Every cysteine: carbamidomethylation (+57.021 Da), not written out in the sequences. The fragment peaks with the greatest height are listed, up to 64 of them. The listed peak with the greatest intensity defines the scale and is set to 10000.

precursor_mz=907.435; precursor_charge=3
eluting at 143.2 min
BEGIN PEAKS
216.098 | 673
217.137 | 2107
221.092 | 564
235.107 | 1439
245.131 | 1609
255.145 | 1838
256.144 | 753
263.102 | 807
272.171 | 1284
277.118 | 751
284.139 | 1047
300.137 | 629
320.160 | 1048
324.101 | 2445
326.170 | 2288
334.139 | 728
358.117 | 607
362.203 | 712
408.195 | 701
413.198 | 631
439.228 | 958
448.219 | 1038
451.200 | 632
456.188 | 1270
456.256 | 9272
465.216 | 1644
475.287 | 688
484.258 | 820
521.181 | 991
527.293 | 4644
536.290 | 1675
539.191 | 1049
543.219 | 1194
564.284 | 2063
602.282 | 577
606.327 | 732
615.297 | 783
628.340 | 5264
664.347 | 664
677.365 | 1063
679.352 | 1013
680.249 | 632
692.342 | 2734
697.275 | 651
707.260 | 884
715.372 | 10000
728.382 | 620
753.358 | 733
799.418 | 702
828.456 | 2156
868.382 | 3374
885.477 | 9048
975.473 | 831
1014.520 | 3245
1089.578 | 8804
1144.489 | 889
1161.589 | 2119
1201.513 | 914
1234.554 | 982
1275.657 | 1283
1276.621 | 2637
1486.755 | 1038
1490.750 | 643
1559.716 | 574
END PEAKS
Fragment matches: 217.137 is a2 | 221.092 is internal-YG | 235.107 is internal-DF-CO | 245.131 is b2 | 255.145 is y2-NH3 | 256.144 is internal-PW-CO | 263.102 is internal-DF | 272.171 is y2 | 277.118 is internal-FE | 284.139 is internal-PW | 320.160 is internal-YGV | 326.170 is internal-PID | 334.139 is internal-FEG | 408.195 is b3 | 439.228 is y4-NH3 | 448.219 is internal-YGVQ | 456.188 is internal-PWGD | 456.256 is y4 | 465.216 is b4 | 527.293 is y5 | 536.290 is a5 | 543.219 is internal-PWGDS | 564.284 is b5 | 602.282 is internal-PIDFE | 628.340 is y6 | 664.347 is a6 | 692.342 is b6 | 715.372 is y7 | 828.456 is y8 | 885.477 is y9 | 975.473 is b8 | 1014.520 is y10 | 1161.589 is y11 | 1234.554 is b11 | 1276.621 is y12 | 1486.755 is y14 | 1559.716 is b14
Proposed peptides:
1. MLYGVQPWGDSPIDFEGLSTAPSPR | 0.90
Mods: none | Theoretical neutral mass: 2719.2952 Da | Intensity explained: 71% | Protein's organism: Dicentrarchus labrax
Probable co-eluting peptide: YCNTWPMAIAMLASGK/2 at m/z 907.42, with 324.101 is b2 | 362.203 is y4 | 475.287 is y5 | 539.191 is b4 | 606.327 is y6 | 677.365 is y7 | 1089.578 is y11 | 1275.657 is y12 | 1490.750 is y14

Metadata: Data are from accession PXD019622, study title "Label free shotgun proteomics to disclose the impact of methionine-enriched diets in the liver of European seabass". Taxon: Dicentrarchus labrax. The enzyme used for digestion was trypsin. Run on Q Exactive.